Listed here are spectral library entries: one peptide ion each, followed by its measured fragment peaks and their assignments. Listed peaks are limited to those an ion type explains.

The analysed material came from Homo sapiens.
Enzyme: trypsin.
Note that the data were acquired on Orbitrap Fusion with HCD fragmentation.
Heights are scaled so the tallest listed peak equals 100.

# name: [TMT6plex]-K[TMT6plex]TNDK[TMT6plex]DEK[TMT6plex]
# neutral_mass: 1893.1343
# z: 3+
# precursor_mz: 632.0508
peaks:
- '230.170','100' tag ion
- '376.273','20' y(1)+
- '459.272','8' b(4)++
- '489.304','51' y(4)++
- '505.318','35' y(2)+
- '587.426','13' b(1)+
- '620.343','8' y(3)+
- '626.370','11' precursor-NH3+++
- '695.411','24' b(6)++
- '695.916','25' b(6)++ isotope
- '917.551','33' b(4)+
- '977.601','9' y(4)+
$$$$
Conf.: very high, 99%

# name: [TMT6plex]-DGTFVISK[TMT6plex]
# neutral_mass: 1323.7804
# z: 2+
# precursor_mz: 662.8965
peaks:
- '120.080','10' immonium F
- '230.170','100' tag ion
- '345.196','26' b(1)+
- '376.275','34' y(1)+
- '402.214','8' b(2)+
- '463.307','41' y(2)+
- '475.271','14' a(3)+
- '503.265','25' b(3)+
- '576.390','27' y(3)+
- '622.337','20' a(4)+
- '650.333','39' b(4)+
- '653.884','9' precursor-H2O++
- '675.460','17' y(4)+
- '721.408','13' a(5)+
- '749.402','44' b(5)+
- '822.525','12' y(5)+
- '862.482','23' b(6)+
- '949.521','8' b(7)+
- '980.598','15' y(7)+
$$$$
Conf.: very high, 99%

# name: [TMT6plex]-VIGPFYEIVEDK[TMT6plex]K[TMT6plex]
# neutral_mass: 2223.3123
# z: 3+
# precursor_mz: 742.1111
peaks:
- '120.080','9' immonium F
- '136.075','24' immonium Y
- '155.082','6' internal GP
- '230.170','100' tag ion
- '301.243','38' a(1)+
- '302.151','7' internal GPF
- '329.238','54' b(1)+
- '367.270','39' y(2)++
- '376.275','17' y(1)+
- '424.786','7' y(3)++
- '442.322','29' b(2)+
- '499.344','23' b(3)+
- '538.840','7' y(5)++
- '595.376','8' y(6)++
- '733.535','17' y(2)+
- '848.555','9' y(3)+
- '863.496','12' y(10)++
- '892.006','15' y(11)++
- '906.537','9' b(6)+
- '948.550','9' y(12)++
- '949.053','13' y(12)++ isotope
- '977.599','15' y(4)+
- '1035.585','37' b(7)+
- '1076.672','21' y(5)+
- '1148.657','6' b(8)+
- '1189.749','8' y(6)+
- '1318.782','9' y(7)+
$$$$
Conf.: very high, 99%